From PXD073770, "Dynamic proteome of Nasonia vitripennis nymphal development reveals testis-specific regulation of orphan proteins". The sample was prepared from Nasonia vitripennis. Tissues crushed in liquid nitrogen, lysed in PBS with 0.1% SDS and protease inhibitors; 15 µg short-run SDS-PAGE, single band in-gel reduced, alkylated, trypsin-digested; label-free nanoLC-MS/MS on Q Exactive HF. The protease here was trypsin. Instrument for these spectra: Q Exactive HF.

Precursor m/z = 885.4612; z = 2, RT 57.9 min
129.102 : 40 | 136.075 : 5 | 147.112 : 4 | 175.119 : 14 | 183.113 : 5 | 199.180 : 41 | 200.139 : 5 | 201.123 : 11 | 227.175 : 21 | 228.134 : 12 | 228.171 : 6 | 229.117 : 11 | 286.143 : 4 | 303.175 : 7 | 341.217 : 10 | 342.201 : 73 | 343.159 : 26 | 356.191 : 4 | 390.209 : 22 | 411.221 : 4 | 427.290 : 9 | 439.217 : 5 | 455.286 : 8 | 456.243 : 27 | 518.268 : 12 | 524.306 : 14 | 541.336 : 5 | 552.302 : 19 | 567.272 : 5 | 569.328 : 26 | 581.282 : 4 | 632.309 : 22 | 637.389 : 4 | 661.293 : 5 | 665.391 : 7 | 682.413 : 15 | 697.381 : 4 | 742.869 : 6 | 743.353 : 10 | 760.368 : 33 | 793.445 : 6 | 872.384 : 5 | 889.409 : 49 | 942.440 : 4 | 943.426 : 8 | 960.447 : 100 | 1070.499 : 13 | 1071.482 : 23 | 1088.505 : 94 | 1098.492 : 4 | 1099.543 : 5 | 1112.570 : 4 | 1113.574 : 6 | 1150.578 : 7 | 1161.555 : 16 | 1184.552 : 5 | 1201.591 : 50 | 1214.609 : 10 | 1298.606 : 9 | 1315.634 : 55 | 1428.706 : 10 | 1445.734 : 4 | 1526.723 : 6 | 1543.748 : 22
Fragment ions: y1 175.119 | y2 303.175 | y3 390.209 | y4 518.268 | y5 632.309 | y6 760.368 | y7 889.409 | y8 960.447 | y9 1088.505 | y10 1201.591 | y11 1315.634 | y12 1428.706 | y13 1543.748 | b2 227.175 | b3 342.201 | b4 455.286 | b5 569.328 | b6 682.413 | y7-17 872.384 | y8-18 942.440 | y8-17 943.426 | y9-18 1070.499 | y9-17 1071.482 | y10-17 1184.552 | y11-17 1298.606 | y13-17 1526.723 | b5-17 552.302 | b6-17 665.391 | b7-17 793.445 | a2 199.180 | a4 427.290 | a5 541.336 | internal-LN-28 200.139 | internal-ID-28 201.123 | internal-LN 228.134 | internal-ID 229.117 | internal-LNL 341.217 | internal-DLN 343.159 | internal-NLQ 356.191 | internal-IDLN 456.243
Sequence: LIDLNLQAEQNQSQR
Reliability: 99%
Elemental formula: C73H124N24O27 | Calculated monoisotopic mass: 1768.9068 Da | Share of listed intensity explained: 83% | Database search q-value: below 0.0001 | Organism: Nasonia vitripennis | Neutral mass: 1768.908 Da | Order not fixed by the main ion series: none